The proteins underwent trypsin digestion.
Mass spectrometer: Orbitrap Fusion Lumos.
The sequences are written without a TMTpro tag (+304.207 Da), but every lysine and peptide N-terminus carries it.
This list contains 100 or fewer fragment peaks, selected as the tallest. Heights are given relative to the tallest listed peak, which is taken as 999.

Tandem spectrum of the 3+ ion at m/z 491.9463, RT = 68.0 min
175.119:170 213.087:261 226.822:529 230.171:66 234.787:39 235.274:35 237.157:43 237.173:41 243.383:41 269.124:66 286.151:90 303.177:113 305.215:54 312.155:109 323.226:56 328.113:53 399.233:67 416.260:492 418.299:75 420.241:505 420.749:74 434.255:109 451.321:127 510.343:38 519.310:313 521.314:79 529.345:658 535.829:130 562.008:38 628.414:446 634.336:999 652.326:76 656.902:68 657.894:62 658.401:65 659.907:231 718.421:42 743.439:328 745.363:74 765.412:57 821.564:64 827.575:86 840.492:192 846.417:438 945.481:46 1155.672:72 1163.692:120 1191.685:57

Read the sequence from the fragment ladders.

The precursor m/z of 491.9463 at charge 3+ translates to a neutral mass of 1472.817 Da.

We read the y series from the C-terminus, starting from water plus a proton (19.018):
y1 175.119: +156.101 = R
y2 303.177: +128.058 = Q
y3 416.260: +113.083 = L/I
y4 529.345: +113.085 = L/I
y5 628.414: +99.069 = V
y6 743.439: +115.025 = D
y7 840.492: +97.053 = P
Difference between MH+ and the last y ion: 633.33 = a gap that this step does not resolve

b ions read from the N-terminal end; the starting point is a proton (1.007):
b1 420.241: +419.234 = D with the terminal +304.21
b2 519.310: +99.069 = V
b3 634.336: +115.026 = D
b5 846.417: +212.081 = a gap that fits D + P (order open)
b6 945.481: +99.064 = V

The spectrum is assigned to DVDPDVLLQR, calculated mass 1472.816 Da. Caveat: nothing in these steps tells L from I.

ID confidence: 99%
Marked peaks: y1 175.119, y2 303.177, y3 416.260, y4 529.345, y5 628.414, y6 743.439, y7 840.492, y7(2+) 420.749, b1 420.241, b2 519.310, b3 634.336, b5 846.417, b6 945.481, y2-17 286.151, y3-17 399.233, internal-DP 213.087, internal-VDP 312.155, internal-DPD 328.113, cleaved tag 305.215